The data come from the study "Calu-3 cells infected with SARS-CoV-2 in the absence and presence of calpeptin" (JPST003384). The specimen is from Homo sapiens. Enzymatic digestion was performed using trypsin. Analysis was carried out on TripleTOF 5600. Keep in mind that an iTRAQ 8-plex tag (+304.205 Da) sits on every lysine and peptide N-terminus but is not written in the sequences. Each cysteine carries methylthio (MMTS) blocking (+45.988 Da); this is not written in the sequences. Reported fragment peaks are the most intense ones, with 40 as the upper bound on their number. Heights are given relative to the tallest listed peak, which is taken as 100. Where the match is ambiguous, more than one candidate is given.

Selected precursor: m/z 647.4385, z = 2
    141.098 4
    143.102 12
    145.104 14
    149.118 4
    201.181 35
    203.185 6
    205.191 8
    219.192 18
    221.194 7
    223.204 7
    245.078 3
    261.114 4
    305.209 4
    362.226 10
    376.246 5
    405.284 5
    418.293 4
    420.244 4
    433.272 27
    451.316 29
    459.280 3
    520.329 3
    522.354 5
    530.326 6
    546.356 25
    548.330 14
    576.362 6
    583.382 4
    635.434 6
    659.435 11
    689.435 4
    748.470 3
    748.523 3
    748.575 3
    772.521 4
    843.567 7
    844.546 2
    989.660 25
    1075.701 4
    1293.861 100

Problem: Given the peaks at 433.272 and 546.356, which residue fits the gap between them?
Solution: Spacing 113.084 -> leucine or isoleucine (L/I), residue mass 113.084.

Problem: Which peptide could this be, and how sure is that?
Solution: GAIILAK (firm)

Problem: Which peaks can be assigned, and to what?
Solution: 405.284 (a2) | 433.272 (b2) | 451.316 (y1) | 522.354 (y2) | 546.356 (b3) | 635.434 (y3) | 659.435 (b4) | 748.523 (y4) | 772.521 (b5) | 843.567 (b6) | 1293.861 (parent)

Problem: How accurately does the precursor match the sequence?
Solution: Calculated m/z: 647.4393; error: -1.3 ppm.

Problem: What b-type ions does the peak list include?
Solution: b2, b3, b4, b5 and b6.

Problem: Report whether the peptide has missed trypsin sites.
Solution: No site was missed.

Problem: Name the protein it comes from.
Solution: Small ribosomal subunit protein uS5 (RPS2, P15880), residues 153 to 159.